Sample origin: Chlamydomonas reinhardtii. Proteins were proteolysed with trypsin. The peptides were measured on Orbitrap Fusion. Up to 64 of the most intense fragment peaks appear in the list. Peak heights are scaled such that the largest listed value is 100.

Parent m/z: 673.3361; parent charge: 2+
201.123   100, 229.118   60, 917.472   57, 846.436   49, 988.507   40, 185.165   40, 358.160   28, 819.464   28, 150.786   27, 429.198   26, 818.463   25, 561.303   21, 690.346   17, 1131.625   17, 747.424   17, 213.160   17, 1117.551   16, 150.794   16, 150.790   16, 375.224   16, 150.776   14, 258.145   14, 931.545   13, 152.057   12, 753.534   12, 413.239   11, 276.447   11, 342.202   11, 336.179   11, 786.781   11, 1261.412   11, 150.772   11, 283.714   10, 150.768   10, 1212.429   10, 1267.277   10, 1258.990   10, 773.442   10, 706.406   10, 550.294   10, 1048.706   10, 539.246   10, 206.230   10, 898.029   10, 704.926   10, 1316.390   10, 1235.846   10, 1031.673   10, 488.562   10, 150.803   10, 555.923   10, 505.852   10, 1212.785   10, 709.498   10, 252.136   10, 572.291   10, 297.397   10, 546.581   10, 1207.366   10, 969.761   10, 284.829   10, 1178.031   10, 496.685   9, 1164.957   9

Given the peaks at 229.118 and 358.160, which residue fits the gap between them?
The interval measures 129.042 and matches glutamate (E), residue mass 129.043.

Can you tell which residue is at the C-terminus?
It is lysine (K).

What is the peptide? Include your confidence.
1. DLEAAGVEWVEK 99%

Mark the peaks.
201.123: a2, 229.118: b2, 258.145: y2-H2O, 358.160: b3, 375.224: y3, 429.198: b4, 539.246: b6-H2O, 561.303: y4, 690.346: y5, 846.436: y7, 917.472: y8, 988.507: y9, 1117.551: y10

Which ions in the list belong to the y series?
y3, y4, y5, y7, y8, y9 and y10.

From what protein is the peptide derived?
ABM domain-containing protein (CHLRE_03g196550v5, A0A2K3DYN5), residues 86 to 97.

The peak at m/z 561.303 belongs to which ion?
The ion at m/z 561.303 is y4, corresponding to the last 4 residues (WVEK), charge 1+.

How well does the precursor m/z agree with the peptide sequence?
Using the theoretical m/z of 673.3353, one obtains an error of +1.1 ppm.